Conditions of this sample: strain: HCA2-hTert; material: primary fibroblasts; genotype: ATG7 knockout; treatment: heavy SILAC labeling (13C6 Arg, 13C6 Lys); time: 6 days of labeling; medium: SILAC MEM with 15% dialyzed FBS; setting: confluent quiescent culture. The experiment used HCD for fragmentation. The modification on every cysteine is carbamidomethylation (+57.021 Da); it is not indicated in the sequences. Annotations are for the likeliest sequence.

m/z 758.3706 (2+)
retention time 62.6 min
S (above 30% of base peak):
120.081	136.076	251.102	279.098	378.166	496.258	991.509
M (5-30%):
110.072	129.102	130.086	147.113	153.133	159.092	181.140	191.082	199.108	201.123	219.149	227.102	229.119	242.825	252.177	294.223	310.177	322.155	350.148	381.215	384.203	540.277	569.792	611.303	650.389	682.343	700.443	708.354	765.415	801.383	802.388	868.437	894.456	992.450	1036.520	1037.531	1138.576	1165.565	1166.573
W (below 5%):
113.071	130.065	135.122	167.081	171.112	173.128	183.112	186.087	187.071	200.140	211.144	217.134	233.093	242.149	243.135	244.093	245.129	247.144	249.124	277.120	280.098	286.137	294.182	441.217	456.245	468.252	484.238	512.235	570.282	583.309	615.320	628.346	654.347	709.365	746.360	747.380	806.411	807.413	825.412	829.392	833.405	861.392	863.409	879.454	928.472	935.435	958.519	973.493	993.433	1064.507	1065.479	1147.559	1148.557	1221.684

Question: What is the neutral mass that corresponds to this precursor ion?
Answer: 1514.727 Da; that is (m/z − 1.00728) times 2.

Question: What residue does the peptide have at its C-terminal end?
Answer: The residue is lysine (K).

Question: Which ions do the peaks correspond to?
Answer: y1+ (147.113); y2+ (310.177); y3+ (381.215); y6+ (650.389); y7+ (765.415); y8+ (894.456); y9+ (991.509); y9++ (496.258); y10+ (1138.576); y10++ (569.792); b2+ (279.098); b3+ (378.166); y1-H2O+ (129.102); y1-NH3+ (130.086); y9-H2O+ (973.493); a2+ (251.102); int(GL) (171.112); int(PE-CO) (199.108); int(FP-CO) (217.134); int(VF-CO) (219.149); int(PE) (227.102); int(FP) (245.129); int(VF) (247.144); int(PEN[Deamidated]GL) (512.235); int(PEN[Deamidated]GLV) (611.303); imm F (120.081); imm Y (136.076)

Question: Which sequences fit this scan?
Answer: DYVFPEN[Deamidated]GLVAYK
ID confidence: very high

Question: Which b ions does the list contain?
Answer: b2 and b3.